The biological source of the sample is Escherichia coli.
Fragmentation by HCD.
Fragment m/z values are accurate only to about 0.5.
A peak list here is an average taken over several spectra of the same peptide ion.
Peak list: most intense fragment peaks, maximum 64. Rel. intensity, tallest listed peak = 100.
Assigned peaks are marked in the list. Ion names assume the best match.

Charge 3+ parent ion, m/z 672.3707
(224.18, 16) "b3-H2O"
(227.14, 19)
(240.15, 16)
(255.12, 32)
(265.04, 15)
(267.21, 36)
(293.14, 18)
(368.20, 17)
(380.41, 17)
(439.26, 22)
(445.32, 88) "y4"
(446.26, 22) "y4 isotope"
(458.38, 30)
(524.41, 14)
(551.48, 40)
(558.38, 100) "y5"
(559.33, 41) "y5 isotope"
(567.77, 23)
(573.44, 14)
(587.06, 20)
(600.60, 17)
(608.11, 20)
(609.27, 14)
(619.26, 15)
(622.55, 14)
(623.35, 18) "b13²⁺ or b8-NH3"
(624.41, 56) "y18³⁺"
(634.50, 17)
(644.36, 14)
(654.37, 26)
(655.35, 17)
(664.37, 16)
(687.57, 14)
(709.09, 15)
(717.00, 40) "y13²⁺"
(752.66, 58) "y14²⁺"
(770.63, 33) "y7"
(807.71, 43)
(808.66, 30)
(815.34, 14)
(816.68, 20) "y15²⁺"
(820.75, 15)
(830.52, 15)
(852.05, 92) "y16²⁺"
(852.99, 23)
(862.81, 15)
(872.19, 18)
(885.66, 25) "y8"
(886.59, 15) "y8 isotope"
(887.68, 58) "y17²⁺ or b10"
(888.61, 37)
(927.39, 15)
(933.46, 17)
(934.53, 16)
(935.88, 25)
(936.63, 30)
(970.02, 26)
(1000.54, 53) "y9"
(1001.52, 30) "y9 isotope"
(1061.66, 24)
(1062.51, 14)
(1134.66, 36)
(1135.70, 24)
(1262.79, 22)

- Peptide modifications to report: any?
  Yes, modified as follows: a heavy SILAC label on L9.

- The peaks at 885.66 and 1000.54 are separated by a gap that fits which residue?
  Gap: 114.88 | Match: aspartate (D) | Residue mass: 115.03

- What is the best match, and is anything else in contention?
  GSPAAQAGL[Label:13C(6)]QKDDVIIGVNR
Assignment confidence: firm